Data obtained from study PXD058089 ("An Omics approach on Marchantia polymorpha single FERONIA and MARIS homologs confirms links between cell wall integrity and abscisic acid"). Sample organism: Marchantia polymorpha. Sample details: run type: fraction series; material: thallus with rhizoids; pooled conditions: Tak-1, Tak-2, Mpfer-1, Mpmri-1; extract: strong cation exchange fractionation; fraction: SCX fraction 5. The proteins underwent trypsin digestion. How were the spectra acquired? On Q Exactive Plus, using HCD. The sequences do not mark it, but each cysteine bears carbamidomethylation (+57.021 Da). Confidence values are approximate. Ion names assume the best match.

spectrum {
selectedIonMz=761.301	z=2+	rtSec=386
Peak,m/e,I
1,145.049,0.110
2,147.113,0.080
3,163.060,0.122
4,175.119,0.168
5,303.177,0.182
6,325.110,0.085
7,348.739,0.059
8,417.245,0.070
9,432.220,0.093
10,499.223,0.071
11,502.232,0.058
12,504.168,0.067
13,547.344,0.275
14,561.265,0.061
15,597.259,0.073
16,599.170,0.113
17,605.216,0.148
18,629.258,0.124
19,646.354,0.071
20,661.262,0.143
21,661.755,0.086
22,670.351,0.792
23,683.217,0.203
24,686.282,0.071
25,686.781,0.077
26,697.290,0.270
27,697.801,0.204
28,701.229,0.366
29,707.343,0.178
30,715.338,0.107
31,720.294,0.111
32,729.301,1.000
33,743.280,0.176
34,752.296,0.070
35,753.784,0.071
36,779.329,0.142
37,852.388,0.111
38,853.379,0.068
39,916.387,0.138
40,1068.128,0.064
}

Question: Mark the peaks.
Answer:
175.119: y1 +R
303.177: y2 +Q
432.220: y3 +E
561.265: y4 +E
779.329: y6 +AM[Oxidation]
916.387: y7 +H
661.262: y10(2+) +M[Oxidation]EE
743.280: b6
715.338: y6-64
629.258: y10-64(2+)
729.301: p-64(2+)
752.296: p-18(2+)

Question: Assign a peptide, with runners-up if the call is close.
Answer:
* AEM[Oxidation]EEHAM[Oxidation]EEQR, probability 99%